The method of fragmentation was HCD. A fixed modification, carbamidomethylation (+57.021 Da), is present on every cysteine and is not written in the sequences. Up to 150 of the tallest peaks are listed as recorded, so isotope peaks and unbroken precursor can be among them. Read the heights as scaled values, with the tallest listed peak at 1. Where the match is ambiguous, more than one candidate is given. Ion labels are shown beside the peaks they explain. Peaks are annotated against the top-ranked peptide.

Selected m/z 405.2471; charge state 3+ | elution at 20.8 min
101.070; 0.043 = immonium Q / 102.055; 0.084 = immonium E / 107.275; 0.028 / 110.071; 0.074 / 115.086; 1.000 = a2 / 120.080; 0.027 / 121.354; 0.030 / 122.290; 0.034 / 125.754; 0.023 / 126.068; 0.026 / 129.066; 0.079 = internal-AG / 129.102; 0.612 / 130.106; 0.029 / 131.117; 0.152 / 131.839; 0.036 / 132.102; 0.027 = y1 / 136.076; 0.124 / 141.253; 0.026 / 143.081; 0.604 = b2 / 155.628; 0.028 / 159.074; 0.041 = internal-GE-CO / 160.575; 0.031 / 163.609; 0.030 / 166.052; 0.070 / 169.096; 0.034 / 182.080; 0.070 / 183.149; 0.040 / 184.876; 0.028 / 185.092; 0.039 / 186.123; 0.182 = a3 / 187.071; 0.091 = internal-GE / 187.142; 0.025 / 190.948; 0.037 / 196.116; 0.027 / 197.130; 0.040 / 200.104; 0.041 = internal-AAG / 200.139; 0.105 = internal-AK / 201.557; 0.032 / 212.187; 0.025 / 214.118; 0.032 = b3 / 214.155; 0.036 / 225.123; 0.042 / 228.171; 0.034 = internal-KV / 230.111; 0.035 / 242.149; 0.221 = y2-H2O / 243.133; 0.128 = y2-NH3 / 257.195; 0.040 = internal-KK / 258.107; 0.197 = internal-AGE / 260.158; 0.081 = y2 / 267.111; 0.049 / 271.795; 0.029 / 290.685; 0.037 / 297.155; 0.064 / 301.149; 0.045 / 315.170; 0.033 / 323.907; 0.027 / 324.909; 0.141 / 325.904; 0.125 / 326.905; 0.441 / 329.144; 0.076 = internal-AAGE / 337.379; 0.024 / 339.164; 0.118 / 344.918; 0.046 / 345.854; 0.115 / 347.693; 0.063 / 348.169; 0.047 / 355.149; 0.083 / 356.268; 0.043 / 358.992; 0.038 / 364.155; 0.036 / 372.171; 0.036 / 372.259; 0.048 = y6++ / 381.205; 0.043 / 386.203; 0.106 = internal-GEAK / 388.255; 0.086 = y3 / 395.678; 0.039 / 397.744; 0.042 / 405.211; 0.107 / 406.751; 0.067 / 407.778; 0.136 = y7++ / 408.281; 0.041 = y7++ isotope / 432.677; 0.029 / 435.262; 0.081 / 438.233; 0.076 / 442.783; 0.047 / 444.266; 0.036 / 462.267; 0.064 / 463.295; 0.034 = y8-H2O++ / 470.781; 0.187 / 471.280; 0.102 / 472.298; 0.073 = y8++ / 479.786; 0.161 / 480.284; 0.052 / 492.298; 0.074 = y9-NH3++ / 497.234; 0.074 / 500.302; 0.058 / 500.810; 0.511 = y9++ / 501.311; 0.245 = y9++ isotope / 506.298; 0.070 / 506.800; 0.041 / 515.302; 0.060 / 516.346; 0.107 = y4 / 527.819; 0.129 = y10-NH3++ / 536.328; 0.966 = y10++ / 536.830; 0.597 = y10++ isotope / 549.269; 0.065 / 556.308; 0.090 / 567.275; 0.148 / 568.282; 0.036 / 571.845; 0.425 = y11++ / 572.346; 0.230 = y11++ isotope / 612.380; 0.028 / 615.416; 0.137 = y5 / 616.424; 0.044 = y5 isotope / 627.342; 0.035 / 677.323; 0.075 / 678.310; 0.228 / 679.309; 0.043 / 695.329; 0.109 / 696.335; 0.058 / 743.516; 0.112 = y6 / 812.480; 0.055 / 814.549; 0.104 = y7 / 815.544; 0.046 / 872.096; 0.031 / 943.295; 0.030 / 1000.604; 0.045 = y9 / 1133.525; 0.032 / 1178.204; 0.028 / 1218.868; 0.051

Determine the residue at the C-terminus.
L/I, that is, leucine or isoleucine.

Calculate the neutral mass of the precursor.
(m/z − 1.00728) × 3 = 1212.719 Da.

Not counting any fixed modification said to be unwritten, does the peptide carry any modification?
The answer is no.

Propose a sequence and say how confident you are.
AAAGEAKVKKQL
Confidence: secure
Next best: none

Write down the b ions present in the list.
b2 and b3.

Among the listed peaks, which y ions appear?
y1, y2, y3, y4, y5, y6, y7, y8, y9, y10 and y11.

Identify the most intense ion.
The signal at m/z 115.086 corresponds to a2, namely the first 2 residues (AA), charge 1+, minus CO.